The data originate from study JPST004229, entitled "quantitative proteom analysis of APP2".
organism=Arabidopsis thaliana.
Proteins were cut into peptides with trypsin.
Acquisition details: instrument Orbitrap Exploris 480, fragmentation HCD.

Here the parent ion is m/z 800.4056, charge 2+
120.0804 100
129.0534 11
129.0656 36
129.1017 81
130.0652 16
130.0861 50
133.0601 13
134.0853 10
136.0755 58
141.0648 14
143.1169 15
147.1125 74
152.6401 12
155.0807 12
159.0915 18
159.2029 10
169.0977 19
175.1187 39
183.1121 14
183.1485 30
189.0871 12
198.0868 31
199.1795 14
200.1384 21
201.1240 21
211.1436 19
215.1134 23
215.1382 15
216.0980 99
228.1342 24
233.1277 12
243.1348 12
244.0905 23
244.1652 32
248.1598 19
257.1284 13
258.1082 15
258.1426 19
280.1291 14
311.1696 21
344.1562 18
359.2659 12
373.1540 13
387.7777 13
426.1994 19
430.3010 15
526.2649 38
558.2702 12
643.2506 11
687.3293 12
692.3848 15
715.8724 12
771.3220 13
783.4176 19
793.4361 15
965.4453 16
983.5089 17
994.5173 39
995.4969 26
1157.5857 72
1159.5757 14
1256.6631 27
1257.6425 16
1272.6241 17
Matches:
- GASQVYSNTFDAIVK: very high, 99%
Mods: none | Molecular formula: C71H110N18O24 | Monoisotopic mass: 1598.7940 Da | Intensity explained: 51% | Cleavages seen: 10 of 14 | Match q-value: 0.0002 | Measured neutral mass: 1598.797 Da | Order taken from the database: G1-A2, S7-N8, F10-D11, I13-V14
Annotated peaks: 147.1125 -> y1, 359.2659 -> y3, 430.3010 -> y4, 692.3848 -> y6, 793.4361 -> y7, 994.5173 -> y9, 1157.5857 -> y10, 1256.6631 -> y11, 129.0656 -> b2, 216.0980 -> b3, 344.1562 -> b4, 129.1017 -> y1-H2O, 130.0861 -> y1-NH3, 198.0868 -> b3-H2O, 426.1994 -> b5-NH3, 200.1384 -> QV-CO internal, 228.1342 -> QV internal, 120.0804 -> immonium F, 136.0755 -> immonium Y